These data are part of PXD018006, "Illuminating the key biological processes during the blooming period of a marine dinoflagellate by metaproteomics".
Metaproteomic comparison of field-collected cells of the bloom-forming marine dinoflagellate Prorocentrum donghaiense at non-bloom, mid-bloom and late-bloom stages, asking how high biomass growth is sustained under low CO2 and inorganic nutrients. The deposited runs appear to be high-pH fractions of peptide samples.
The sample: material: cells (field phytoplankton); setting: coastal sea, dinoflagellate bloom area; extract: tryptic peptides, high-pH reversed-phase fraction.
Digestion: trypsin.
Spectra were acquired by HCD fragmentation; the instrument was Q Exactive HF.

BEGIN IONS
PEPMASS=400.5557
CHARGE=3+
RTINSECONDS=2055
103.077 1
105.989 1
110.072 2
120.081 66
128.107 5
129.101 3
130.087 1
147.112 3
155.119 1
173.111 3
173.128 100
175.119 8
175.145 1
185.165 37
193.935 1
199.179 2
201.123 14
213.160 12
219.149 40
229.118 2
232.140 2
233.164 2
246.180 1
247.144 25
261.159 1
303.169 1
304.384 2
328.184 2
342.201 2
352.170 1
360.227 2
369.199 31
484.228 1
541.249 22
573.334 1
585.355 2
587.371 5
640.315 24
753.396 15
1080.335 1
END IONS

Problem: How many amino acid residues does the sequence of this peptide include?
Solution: 11 residues in total.

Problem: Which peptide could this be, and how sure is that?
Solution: SLFVIVGDHGR (0.99)

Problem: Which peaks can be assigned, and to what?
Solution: imm. H = 110.07; imm. F = 120.08; a2 = 173.13; y1 = 175.12; internal VI-28 = 185.17; b2 = 201.12; internal VI = 213.16; internal FV-28 = 219.15; y2 = 232.14; internal LF-28 = 233.16; internal FV = 247.14; internal LF = 261.16; y3-17 = 352.17; internal LFV = 360.23; y3 = 369.20; y4 = 484.23; y5 = 541.25; y6 = 640.32; y7 = 753.40

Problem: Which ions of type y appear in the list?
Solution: y1, y2, y3, y4, y5, y6 and y7.

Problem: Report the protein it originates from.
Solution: Reverse transcriptase domain-containing protein (PCOR1329_LOCUS4717, A0ABN9PPM0, Prorocentrum cordatum), residues 198 to 208.